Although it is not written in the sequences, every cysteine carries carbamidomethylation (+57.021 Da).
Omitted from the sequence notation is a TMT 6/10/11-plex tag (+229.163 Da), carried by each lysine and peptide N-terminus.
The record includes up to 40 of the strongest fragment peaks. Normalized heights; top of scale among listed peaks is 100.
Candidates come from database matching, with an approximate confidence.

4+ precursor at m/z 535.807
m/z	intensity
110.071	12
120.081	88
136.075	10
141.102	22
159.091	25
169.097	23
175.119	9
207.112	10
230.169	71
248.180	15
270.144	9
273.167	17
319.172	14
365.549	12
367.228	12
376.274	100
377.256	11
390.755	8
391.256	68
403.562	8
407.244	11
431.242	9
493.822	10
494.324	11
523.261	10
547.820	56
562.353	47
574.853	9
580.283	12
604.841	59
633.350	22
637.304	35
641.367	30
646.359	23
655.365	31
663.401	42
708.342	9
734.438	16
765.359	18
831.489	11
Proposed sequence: HGKPTDNTPATWK
Confidence: confident, 99%
Other contenders: none in contention
Molecular formula: C88[13C]12H157N22[15N]3O26 | Theoretical neutral mass: 2139.2045 Da | Bond coverage: 9 of 12 | Protein match: H/ACA ribonucleoprotein complex subunit DKC1 (Dkc1, Q9ESX5) | Position in protein: 401-413 | Taxon: Mus musculus | Neutral mass: 2139.199 Da | Order not fixed by the main ion series: G2-K3, P4-D6
Matched peaks:
110.071	12	immonium H
120.081	88	unassigned
136.075	10	unassigned
141.102	22	int. PA-CO
159.091	25	immonium W
169.097	23	int. PA
175.119	9	unassigned
207.112	10	unassigned
230.169	71	cleaved tag
248.180	15	unassigned
270.144	9	int. TPA
273.167	17	y2-NH3++
319.172	14	unassigned
365.549	12	b6+++
367.228	12	b1
376.274	100	y1
377.256	11	unassigned
390.755	8	unassigned
391.256	68	b3++
403.562	8	b7+++
407.244	11	y5-H2O++
431.242	9	unassigned
493.822	10	unassigned
494.324	11	unassigned
523.261	10	unassigned
547.820	56	b6++
562.353	47	y2
574.853	9	unassigned
580.283	12	unassigned
604.841	59	b7++
633.350	22	unassigned
637.304	35	unassigned
641.367	30	unassigned
646.359	23	b8-H2O++
655.365	31	b8++
663.401	42	y3
708.342	9	unassigned
734.438	16	y4
765.359	18	unassigned
831.489	11	y5

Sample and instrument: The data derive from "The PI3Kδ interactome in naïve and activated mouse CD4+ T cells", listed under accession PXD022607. Sample species: Mus musculus. Conditions of this sample: material: CD4+ T cell blasts; extract: streptavidin affinity purification; mixed: p110δ-AviTag vs control pull-down, unstimulated vs TCR-stimulated. Enzymatic digestion was performed using trypsin. Instrument: Q Exactive Plus, HCD.